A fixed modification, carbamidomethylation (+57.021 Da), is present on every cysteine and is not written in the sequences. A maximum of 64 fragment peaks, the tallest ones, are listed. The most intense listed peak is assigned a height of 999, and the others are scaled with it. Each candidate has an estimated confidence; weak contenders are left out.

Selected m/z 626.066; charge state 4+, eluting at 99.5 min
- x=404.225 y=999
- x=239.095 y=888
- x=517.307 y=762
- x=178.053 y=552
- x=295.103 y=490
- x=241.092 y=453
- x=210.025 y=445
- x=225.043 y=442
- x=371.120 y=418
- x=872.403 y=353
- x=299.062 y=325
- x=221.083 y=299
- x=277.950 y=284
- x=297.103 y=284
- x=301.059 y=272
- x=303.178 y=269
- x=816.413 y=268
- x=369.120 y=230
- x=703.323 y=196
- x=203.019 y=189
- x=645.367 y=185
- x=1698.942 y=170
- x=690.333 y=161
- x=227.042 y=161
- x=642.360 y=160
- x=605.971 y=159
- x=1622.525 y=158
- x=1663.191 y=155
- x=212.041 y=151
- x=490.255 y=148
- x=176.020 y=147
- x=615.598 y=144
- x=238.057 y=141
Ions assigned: 303.178 y3+ | 404.225 y4+ | 517.307 y5+ | 645.367 y6+ | 703.323 b7+ | 816.413 b8+ | 872.403 b15++
Ranked matches:
1. SKAEAESLYQSKYEELQITAGR (confidence 0.90)
PTMs: none; Formula: C108H173N29O39; Calculated monoisotopic mass: 2500.2445 Da; Observed mass: 2500.235 Da; Order taken from the database: S1-S7, Y9-E15, A20-R22

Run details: Species listed for the study: Homo sapiens and Mus musculus. The proteins were cleaved with trypsin. Spectra were acquired on Q Exactive.